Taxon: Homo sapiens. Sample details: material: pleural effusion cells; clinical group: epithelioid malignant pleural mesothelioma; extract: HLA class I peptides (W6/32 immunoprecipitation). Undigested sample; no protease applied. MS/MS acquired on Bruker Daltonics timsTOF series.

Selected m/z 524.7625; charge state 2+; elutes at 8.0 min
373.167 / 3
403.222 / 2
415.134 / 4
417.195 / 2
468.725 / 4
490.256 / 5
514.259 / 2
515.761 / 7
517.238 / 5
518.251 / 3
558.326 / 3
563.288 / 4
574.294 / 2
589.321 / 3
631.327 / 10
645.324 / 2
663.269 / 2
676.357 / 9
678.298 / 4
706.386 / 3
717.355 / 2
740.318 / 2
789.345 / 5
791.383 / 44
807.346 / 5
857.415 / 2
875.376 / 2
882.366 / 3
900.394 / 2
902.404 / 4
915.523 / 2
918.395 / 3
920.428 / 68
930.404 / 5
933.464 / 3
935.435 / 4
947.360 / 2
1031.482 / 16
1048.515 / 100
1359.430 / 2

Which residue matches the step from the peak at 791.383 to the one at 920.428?
That is a gap of 129.045, so it matches glutamate (E) (residue mass 129.043).

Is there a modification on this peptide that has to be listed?
No modifications to list.

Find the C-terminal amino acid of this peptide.
Leucine or isoleucine, symbol L/I.

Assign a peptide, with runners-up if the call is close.
KEDSVSRDL [99%]

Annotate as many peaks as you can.
403.222: y3 | 490.256: y4 | 589.321: y5 | 676.357: y6 | 791.383: y7 | 920.428: y8 | 373.167: b3 | 902.404: y8-18 | 900.394: b8-17 | 515.761: precursor-18^2+ | 1048.515: precursor